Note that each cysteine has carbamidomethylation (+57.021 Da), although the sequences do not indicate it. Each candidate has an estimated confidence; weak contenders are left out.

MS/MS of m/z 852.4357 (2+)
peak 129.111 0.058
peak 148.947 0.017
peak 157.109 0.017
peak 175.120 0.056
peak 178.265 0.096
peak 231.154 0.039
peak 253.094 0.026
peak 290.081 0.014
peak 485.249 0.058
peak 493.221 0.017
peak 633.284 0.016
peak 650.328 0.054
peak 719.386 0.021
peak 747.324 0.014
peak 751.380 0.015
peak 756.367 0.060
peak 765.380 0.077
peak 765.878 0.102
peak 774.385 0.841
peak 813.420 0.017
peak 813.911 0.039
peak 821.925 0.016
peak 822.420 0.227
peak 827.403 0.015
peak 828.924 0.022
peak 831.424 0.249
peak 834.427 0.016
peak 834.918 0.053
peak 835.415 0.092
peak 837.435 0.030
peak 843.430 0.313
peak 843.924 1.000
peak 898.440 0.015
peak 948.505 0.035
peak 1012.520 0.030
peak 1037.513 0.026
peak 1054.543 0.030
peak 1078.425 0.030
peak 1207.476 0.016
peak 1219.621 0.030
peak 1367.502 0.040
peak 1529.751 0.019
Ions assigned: 157.109: y1-H2O, 175.120: y1, 485.249: b4, 650.328: y5, 756.367: b7, 765.380: b14++, 765.878: y14-NH3++, 774.385: y14++, 827.403: b8, 843.430: precursor-H2O++, 843.924: precursor-NH3++, 898.440: b9, 948.505: y8, 1037.513: b10-NH3, 1054.543: b10, 1219.621: y11, 1529.751: b14
Ranked matches:
1. RAQEAAEAARPYSQR (high)
Modifications: none | Precursor error: +4.1 ppm | Matched intensity: 69% | Bonds covered: 7 of 14 | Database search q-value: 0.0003 | Source protein: ATP synthase gamma chain (atpG, B3PQ69) | Protein positions: 34-48 | Species: Rhizobium etli | Observed mass: 1702.857 Da | Stretches of unproven order: A2-E4, A5-E7, P11-Q14

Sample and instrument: The sample derives from Rhizobium etli CFN 42. Protein digestion was performed with trypsin. Peptides were fragmented with HCD and the spectra were recorded on LTQ.